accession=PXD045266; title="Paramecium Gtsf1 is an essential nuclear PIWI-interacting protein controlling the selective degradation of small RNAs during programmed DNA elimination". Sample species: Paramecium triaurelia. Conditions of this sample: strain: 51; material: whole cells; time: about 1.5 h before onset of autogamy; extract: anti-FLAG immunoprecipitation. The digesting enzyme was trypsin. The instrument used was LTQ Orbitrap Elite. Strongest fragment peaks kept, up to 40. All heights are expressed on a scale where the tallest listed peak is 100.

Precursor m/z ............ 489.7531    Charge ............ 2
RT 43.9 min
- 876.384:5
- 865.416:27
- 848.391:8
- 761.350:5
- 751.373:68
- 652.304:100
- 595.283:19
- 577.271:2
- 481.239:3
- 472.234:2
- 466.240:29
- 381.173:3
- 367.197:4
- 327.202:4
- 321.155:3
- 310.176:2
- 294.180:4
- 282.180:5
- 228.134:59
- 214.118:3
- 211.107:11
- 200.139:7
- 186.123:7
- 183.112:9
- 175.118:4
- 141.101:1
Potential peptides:
1. LNVGEGAYR - 0.99
Elemental formula: C42H67N13O14; Theoretical neutral mass: 977.4930 Da; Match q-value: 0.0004; Measured neutral mass: 977.492 Da; Residues whose order the peaks leave open: G6-Y8
Explained peaks: 175.118 [y1] | 186.123 [internal NV-CO] | 200.139 [a2] | 211.107 [b2-NH3] | 214.118 [internal NV] | 228.134 [b2] | 310.176 [b3-NH3] | 321.155 [y2-NH3] | 327.202 [b3] | 367.197 [b4-NH3] | 466.240 [y4] | 481.239 [precursor-NH3^2] | 577.271 [y5-H2O] | 595.283 [y5] | 652.304 [y6] | 751.373 [y7] | 848.391 [y8-NH3] | 865.416 [y8]